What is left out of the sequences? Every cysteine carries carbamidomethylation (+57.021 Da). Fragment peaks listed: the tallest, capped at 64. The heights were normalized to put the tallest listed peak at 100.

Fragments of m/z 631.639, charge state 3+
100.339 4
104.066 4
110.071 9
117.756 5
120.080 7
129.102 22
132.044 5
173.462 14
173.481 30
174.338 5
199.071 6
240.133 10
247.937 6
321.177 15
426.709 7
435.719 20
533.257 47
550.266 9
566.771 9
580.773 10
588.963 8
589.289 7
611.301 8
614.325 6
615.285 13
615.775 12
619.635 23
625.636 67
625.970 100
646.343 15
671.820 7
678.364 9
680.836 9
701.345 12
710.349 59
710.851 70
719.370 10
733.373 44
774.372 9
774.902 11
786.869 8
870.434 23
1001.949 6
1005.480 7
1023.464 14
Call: ESEKPTGFFHSIPDSSK, probability 0.90
Molecular formula: C84H125N21O29
Calculated mass: 1891.8952 Da
Bonds covered: 7 of 16
Source protein: Nucleoporin Nup146 (nup146, B6JX88)
Protein's organism: Schizosaccharomyces japonicus
Order not shown by the fragments: E1-K4, P5-T6, G7-F9, P13-D14, S15-K17
Explained peaks:
m/z 625.970: parent-NH3³⁺
m/z 710.851: y13²⁺ 13C
m/z 625.636: parent-H2O³⁺
m/z 710.349: y13²⁺
m/z 533.257: y5
m/z 733.373: y7
m/z 870.434: y8
m/z 129.102: y1-H2O
m/z 435.719: y8²⁺
m/z 321.177: y3
m/z 646.343: y6
m/z 615.285: b11-H2O²⁺
m/z 701.345: y13-H2O²⁺
m/z 615.775: b11-NH3²⁺
m/z 580.773: b10²⁺
m/z 110.071: immonium H
m/z 680.836: b12²⁺
m/z 550.266: internal PTGFF
m/z 611.301: y11²⁺
m/z 786.869: b14²⁺
m/z 671.820: b12-H2O²⁺
m/z 1005.480: b9-H2O
m/z 120.080: immonium F
m/z 426.709: y8-H2O²⁺
m/z 199.071: b2-H2O

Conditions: The biological material was derived from Schizosaccharomyces japonicus. Sample details: material: vegetative cells; genotype: Pab2-TurboID fusion; treatment: bait: Pab2-TurboID proximity labeling; extract: streptavidin enrichment of biotinylated proteins. Proteolysis was carried out with trypsin. MS/MS on Orbitrap Fusion, fragmentation by HCD.